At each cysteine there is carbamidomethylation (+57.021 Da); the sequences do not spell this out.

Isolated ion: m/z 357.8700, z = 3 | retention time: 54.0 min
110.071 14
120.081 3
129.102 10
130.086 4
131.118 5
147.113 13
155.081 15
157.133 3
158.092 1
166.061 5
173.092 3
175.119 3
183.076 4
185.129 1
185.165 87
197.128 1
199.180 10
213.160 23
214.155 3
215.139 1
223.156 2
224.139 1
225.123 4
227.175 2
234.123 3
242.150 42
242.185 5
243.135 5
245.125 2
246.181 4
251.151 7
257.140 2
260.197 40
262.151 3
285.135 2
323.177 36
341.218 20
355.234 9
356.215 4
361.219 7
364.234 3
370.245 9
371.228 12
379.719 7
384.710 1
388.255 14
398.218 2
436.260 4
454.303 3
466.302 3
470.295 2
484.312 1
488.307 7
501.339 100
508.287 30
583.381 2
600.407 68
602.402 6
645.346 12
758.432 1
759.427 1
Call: EALIHFVSR
P(correct): 0.50
Other contenders: EAIIHFVSR (prob. 0.50)
The I/L forms fit the peaks equally well.
Precursor neutral mass: 1070.588 Da
Identified fragments under the best match: 175.119 y_1 +R, 262.151 y_2 +S, 361.219 y_3 +V, 508.287 y_4 +F, 645.346 y_5 +H, 323.177 y_5 2+, 758.432 y_6 +I, 379.719 y_6 2+, 436.260 y_7 2+ +L, 158.092 y_1-NH3, 245.125 y_2-NH3, 183.076 b_2-H2O, 173.092 a_2, 110.071 imm H, 120.081 imm F

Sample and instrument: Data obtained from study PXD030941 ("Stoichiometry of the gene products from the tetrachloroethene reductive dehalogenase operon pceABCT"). Taxon: Dehalobacter restrictus. The enzyme used for digestion was trypsin. The fragmentation method was HCD, and the measurements were made on Orbitrap Exploris 480.